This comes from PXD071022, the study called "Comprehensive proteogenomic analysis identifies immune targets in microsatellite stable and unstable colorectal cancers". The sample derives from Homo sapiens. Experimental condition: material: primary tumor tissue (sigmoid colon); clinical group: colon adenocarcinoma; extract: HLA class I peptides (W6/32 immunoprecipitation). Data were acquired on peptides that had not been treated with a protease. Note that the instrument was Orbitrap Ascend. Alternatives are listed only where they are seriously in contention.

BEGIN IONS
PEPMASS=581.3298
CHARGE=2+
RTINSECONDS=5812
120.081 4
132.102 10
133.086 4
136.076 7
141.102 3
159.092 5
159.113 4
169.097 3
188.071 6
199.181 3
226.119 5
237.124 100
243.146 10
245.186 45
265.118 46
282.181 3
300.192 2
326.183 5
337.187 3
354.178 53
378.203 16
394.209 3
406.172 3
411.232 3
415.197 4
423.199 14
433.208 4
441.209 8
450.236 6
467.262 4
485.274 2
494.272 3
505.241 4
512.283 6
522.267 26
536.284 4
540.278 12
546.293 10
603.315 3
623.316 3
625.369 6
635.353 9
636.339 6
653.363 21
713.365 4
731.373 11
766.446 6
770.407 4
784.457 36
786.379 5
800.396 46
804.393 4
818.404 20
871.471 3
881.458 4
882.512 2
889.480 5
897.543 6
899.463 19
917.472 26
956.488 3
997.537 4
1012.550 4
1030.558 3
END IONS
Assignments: 132.102 (y1) | 245.186 (y2) | 784.457 (y8) | 897.543 (y9) | 265.118 (b2) | 378.203 (b3) | 546.293 (b5) | 603.315 (b6) | 731.373 (b7) | 818.404 (b8) | 917.472 (b9) | 1030.558 (b10) | 766.446 (y8-H2O) | 713.365 (b7-H2O) | 800.396 (b8-H2O) | 899.463 (b9-H2O) | 1012.550 (b10-H2O) | 237.124 (a2) | 889.480 (a9) | 141.102 (int(PA-CO)) | 169.097 (int(PA)) | 226.119 (int(PAG)) | 282.181 (int(LPA)) | 300.192 (int(SVL)) | 354.178 (int(PAGQ)) | 441.209 (int(PAGQS)) | 540.278 (int(PAGQSV)) | 136.076 (immonium Y)
Peptide: TYLPAGQSVLL
Confidence: 99%
Chemical formula: C54H88N12O16
Monoisotopic mass: 1160.6441 Da
Error: +0.8 ppm
Explained intensity: 72%
Bonds covered: 8 of 10
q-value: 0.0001
Protein's organism: Homo sapiens